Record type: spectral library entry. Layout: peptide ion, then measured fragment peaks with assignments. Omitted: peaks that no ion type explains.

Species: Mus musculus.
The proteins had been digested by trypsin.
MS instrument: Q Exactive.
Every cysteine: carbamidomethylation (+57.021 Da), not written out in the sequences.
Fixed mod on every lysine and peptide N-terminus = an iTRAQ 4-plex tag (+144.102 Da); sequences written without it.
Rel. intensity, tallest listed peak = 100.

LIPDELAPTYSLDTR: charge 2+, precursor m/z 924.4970
136.0760	18	immonium Y
145.1080	60	intact tag
175.1190	47	y1
213.0870	15	int. PD
230.1980	26	a1
258.1930	76	b1
276.1660	100	y2
342.1290	18	int. PDE
371.2770	17	b2
455.2150	9	int. IPDE
952.4720	24	y8
1023.5120	13	y9
1136.5930	9	y10
1265.6440	13	y11
1477.7159	35	y13
Assignment confidence: 99%

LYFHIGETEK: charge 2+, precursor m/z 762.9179
110.0710	28	immonium H
145.1080	50	intact tag
223.1550	20	int. HI-CO
230.1980	20	a1
251.1500	13	int. HI
257.1390	7	int. FH-CO
258.1930	48	b1
285.1340	20	int. FH
291.2150	77	y1
393.2620	6	a2
398.2180	6	int. FHI
402.2470	12	y2-H2O
420.2560	24	y2
421.2570	41	b2
437.2140	5	int. HIGE
448.1980	20	int. YFH
521.3050	45	y3
540.3310	40	a3
561.2820	6	int. YFHI
568.3250	57	b3
632.3370	7	y4-H2O
650.3480	11	y4
677.3900	33	a4
689.3590	11	y5-H2O
705.3850	23	b4
707.3700	100	y5
802.4440	6	y6-H2O
818.4700	4	b5
820.4540	54	y6
957.5120	28	y7
1104.5800	9	y8
1267.6429	5	y9
Assignment confidence: 99%